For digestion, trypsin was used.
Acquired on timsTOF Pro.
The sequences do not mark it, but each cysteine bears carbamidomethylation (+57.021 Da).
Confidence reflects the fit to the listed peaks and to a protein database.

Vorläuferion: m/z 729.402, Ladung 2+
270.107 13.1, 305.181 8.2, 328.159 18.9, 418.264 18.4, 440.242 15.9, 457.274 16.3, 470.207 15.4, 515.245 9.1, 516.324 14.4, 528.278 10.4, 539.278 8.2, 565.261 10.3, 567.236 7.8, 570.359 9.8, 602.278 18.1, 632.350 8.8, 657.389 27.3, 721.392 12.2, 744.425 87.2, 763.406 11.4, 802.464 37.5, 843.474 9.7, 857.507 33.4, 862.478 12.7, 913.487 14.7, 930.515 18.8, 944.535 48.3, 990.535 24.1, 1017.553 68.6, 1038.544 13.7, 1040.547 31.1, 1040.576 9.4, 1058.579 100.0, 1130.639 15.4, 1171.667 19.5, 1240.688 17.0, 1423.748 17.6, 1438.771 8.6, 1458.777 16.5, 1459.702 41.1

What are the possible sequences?
AQQLSQGLDVLTGK 99%

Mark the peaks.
{"305.181": "y3", "328.159": "b3", "418.264": "y4", "528.278": "b5", "632.350": "y6", "802.464": "y8", "913.487": "y9-NH3", "930.515": "y9", "1017.553": "y10", "1040.547": "b10", "1130.639": "y11", "1240.688": "y12-H2O"}
Likely co-fragmented peptide: ASEINSLSSLNPVK, charge 2, m/z 729.89; its peaks: y4 457.274, b5 515.245, y5 570.359, b6 602.278, y6 657.389, y7 744.425, y8 857.507, y9 944.535, y10 1058.579, y11 1171.667